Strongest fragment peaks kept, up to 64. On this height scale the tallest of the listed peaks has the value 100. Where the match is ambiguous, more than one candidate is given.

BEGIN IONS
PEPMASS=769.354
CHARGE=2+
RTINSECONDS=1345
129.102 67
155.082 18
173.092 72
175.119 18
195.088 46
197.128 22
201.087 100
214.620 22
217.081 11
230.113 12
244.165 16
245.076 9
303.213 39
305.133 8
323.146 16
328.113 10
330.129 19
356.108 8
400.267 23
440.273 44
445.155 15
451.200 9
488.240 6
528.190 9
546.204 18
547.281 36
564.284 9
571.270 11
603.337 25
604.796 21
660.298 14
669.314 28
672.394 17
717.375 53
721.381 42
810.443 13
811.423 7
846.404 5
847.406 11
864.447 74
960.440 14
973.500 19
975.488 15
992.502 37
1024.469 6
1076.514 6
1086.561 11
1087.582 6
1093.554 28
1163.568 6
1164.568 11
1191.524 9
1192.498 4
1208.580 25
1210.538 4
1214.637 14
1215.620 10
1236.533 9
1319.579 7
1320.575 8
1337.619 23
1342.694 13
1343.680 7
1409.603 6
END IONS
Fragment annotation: 129.102 -> y1-H2O, 173.092 -> a2, 201.087 -> b2, 217.081 -> internal-DT, 230.113 -> internal-TQ, 245.076 -> internal-ED, 303.213 -> y2, 330.129 -> b3, 440.273 -> y3, 445.155 -> b4, 488.240 -> y7-NH3 2+, 528.190 -> b5-H2O, 546.204 -> b5, 547.281 -> y8 2+, 571.270 -> internal-NYHR, 603.337 -> y4, 604.796 -> y9 2+, 669.314 -> y10 2+, 717.375 -> y5, 864.447 -> y6, 975.488 -> y7-NH3, 992.502 -> y7, 1093.554 -> y8, 1208.580 -> y9, 1337.619 -> y10
ID: AEEDTQFNYHRK (confident, 99%)
PTMs: none; Formula: C66H96N20O23; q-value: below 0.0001; Protein's organism: Mus musculus; Precursor neutral mass: 1536.693 Da; Order taken from the database: A1-E2, R11-K12

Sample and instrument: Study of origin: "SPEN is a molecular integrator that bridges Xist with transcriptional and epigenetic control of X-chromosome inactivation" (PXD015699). Origin (species): Mus musculus. Recorded for this sample: material: nuclear extract; extract: GFP-trap immunoprecipitate. For digestion, trypsin was used. MS2 spectra: HCD, acquired on Q Exactive HF-X.